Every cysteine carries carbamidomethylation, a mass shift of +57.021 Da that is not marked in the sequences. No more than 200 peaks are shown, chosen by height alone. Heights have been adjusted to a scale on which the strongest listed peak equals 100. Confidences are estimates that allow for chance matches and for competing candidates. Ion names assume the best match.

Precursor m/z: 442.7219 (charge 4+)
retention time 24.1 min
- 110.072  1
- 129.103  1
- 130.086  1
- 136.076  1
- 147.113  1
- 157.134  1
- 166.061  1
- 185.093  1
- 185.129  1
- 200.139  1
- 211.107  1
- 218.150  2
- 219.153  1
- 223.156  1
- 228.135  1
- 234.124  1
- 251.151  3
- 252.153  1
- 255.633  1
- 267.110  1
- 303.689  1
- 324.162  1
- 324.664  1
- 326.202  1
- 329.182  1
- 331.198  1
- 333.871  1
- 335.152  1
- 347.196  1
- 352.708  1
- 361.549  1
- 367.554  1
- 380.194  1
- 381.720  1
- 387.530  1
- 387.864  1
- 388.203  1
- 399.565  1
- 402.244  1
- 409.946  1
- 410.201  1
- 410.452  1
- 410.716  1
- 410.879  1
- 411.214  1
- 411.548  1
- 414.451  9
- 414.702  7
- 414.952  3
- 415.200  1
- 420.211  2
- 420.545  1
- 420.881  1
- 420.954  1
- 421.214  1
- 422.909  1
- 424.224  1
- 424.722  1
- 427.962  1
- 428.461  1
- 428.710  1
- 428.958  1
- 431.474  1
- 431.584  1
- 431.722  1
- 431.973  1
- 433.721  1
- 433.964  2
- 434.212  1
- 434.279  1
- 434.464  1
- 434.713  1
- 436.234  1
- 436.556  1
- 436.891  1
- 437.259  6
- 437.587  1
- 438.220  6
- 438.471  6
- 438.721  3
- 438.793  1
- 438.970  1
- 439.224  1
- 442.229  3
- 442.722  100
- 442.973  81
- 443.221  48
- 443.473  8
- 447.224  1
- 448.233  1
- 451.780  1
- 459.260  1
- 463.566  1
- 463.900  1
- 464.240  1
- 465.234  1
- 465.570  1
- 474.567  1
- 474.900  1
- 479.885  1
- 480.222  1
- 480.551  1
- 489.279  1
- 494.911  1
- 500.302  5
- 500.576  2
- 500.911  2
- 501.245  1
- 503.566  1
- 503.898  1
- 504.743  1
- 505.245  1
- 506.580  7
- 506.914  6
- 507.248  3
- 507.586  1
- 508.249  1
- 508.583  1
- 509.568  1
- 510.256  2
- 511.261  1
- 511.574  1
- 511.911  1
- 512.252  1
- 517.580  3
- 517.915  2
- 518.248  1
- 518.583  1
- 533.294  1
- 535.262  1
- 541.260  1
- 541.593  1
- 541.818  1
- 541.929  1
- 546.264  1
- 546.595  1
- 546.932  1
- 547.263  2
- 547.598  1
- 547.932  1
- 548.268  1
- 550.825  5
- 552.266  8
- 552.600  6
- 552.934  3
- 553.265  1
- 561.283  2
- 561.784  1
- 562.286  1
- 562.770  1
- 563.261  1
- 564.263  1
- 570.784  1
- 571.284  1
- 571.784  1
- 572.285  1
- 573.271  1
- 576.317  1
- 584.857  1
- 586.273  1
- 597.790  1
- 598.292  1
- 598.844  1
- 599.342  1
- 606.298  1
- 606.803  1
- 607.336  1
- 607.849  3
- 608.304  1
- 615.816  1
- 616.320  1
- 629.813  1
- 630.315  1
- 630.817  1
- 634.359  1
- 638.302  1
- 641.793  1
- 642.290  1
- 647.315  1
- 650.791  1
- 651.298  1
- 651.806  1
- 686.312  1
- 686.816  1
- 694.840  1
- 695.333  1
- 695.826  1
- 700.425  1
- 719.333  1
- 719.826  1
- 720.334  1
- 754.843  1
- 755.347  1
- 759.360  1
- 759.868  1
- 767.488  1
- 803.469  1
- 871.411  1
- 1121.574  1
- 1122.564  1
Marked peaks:
imm(H): 110.072
y_1-H2O: 129.103
y_1-NH3: 130.086
imm(Y): 136.076
y_1: 147.113
y_2-H2O: 200.139
y_2: 218.150
y_2 isotope: 219.153
a_2: 223.156
b_2: 251.151
b_2 isotope: 252.153
y_4++: 255.633
internal-HE: 267.110
y_5++: 324.162
y_5++ isotope: 324.664
y_3-H2O: 329.182
y_3: 347.196
b_3: 380.194
y_9+++: 387.530
y_9+++ isotope: 387.864
y_13++++: 414.451
y_13++++ isotope: 414.702
y_13++++ 2nd isotope: 414.952
y_13++++ 3rd isotope: 415.200
b_10+++: 420.211
b_10+++ isotope: 420.545
b_10+++ 2nd isotope: 420.881
b_10+++ 3rd isotope: 421.214
y_7++: 438.220
precursor-NH3++++: 438.471
precursor-NH3++++ isotope: 438.721
precursor-NH3++++ 2nd isotope: 438.970
precursor-NH3++++ 3rd isotope: 439.224
precursor++++: 442.722
precursor++++ isotope: 442.973
precursor++++ 2nd isotope: 443.221
precursor++++ 3rd isotope: 443.473
b_7++: 447.224
y_11+++: 463.566
y_11+++ isotope: 463.900
b_11+++: 474.567
b_11+++ isotope: 474.900
y_12+++: 506.580
y_12+++ isotope: 506.914
y_12+++ 2nd isotope: 507.248
y_12+++ 3rd isotope: 507.586
y_4: 510.256
y_4 isotope: 511.261
b_12+++: 517.580
b_12+++ isotope: 517.915
b_12+++ 2nd isotope: 518.248
b_12+++ 3rd isotope: 518.583
b_13+++: 541.260
b_13+++ isotope: 541.593
b_13+++ 2nd isotope: 541.929
y_13+++: 552.266
y_13+++ isotope: 552.600
y_13+++ 2nd isotope: 552.934
y_13+++ 3rd isotope: 553.265
b_9++: 561.283
b_9++ isotope: 561.784
b_9++ 2nd isotope: 562.286
b_5: 608.304
b_10++: 629.813
b_10++ isotope: 630.315
b_10++ 2nd isotope: 630.817
y_10++: 638.302
y_5: 647.315
y_11++: 694.840
y_12++: 759.360
y_12++ isotope: 759.868
Leading candidate: LHELDREIDHYEAK 99%
Elemental formula: C77H118N22O26
Intensity explained: 83%
Order taken from the database: R6-E7, I8-D9

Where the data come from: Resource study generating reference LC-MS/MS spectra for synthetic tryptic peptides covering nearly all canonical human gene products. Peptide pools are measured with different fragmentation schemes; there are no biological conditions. The sample: run type: standard. These are HCD spectra. Sample: chemically synthesised peptides.